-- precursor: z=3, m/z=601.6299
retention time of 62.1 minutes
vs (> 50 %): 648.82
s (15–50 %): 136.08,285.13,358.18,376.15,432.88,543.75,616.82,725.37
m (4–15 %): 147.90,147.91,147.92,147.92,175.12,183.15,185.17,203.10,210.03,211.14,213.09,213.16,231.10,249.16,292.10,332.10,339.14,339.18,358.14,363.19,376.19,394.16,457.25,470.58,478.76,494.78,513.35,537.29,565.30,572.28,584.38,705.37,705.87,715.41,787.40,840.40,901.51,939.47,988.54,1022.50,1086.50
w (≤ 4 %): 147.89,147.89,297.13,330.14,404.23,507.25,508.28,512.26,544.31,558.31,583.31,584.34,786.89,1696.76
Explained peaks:
175.12 → y1 +R
404.23 → y4 +ATG
725.37 → y7 +PSH
363.19 → y7++
840.40 → y8 +D
939.47 → y9 +V
1086.50 → y10 +M[+15.9949]
543.75 → y10++
648.82 → y12++ +PI
705.37 → y13++ +L
470.58 → y13+++
786.89 → y14++ +Y
231.10 → b2 +ET
394.16 → b3 +Y
507.25 → b4 +L
1022.50 → y10-CH4SO
616.82 → y12-CH4SO++
213.09 → b2-H2O
376.15 → b3-H2O
203.10 → a2
183.15 → int LP-CO
211.14 → int LP
358.18 → int PIM[+15.9949]
457.25 → int PIM[+15.9949]V
572.28 → int PIM[+15.9949]VD
136.08 → Imm-Y
705.87 → y13++ isotope
787.40 → y14++ isotope
Proposed sequence: ETYLPIM[+15.9949]VDPSHATGR
ID confidence: near certain, 99%
Elemental formula: C78H123N21O26S
Mass error: +0.5 ppm
Explained intensity: 61%
Protein: Phospho-2-dehydro-3-deoxyheptonate aldolase (aroF, A0A916NUH4)
Precursor neutral mass: 1801.868 Da
Order not fixed by the main ion series: E1-T2, P5-I6, P10-H12, A13-G15

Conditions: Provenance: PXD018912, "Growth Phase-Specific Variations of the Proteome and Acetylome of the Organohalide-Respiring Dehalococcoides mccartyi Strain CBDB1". Material from Dehalococcoides mccartyi CBDB1 was analysed. Urea lysis with freeze/thaw and sonication, DTT/IAA, trypsin digestion, C18 desalting; acetyl-lysine peptides enriched with PTMScan antibody beads; nanoLC C18 100 min gradient, Orbitrap Fusion or Q Exactive HF, HCD data-dependent acquisition. Experimental condition: strain: CBDB1; material: cells; medium: carbonate-buffered synthetic medium with acetate, hydrogen and 1,2,3-trichlorobenzene. Cleaved with trypsin.